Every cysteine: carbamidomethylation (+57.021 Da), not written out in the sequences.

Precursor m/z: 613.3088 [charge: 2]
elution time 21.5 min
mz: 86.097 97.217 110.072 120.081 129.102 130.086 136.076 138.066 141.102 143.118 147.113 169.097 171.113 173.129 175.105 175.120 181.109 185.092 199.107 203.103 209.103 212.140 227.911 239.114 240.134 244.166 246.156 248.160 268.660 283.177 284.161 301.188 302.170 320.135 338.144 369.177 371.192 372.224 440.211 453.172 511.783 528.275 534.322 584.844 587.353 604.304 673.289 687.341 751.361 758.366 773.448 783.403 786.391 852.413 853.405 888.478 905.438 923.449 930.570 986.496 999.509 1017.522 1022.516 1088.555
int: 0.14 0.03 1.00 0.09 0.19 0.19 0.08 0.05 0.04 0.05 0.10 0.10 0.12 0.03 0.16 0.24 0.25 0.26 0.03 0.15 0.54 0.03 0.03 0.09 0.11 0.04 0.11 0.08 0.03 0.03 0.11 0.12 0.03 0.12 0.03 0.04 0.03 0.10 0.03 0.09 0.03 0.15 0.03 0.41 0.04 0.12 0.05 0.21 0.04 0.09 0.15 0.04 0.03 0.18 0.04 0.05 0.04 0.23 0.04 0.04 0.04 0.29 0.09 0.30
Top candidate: TTVATYSEAGPK isolated at M+1 (90%)
Elemental formula: C53H85N13O20; Monoisotopic mass: 1223.6034 Da; Observed mass: 1224.603 Da (M+1 peak); Residues whose order the peaks leave open: Y6-E8
Fragment matches: {"147.113": "y1", "244.166": "y2", "301.188": "y3", "372.224": "y4", "751.361": "y7", "852.413": "y8", "923.449": "y9", "1022.516": "y10", "203.103": "b2", "302.170": "b3", "129.102": "y1-H2O", "130.086": "y1-NH3", "283.177": "y3-H2O", "905.438": "y9-H2O", "185.092": "b2-H2O", "284.161": "b3-H2O", "175.105": "a2", "136.076": "Y immonium"}
Further peaks fit a co-eluting peptide: HAEDSVVVVDR [z=2] - y1 175.120, b2 209.103, b3 338.144, b4 453.172, y5 587.353, y7 773.448, y8 888.478, y9 1017.522, y10 1088.555

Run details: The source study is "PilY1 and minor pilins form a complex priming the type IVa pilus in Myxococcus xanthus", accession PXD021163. The sample material stems from Myxococcus xanthus DK 1622. Experimental condition: strain: DK1622 derivative. Digestion was done with trypsin. What were the spectra measured on? Q Exactive.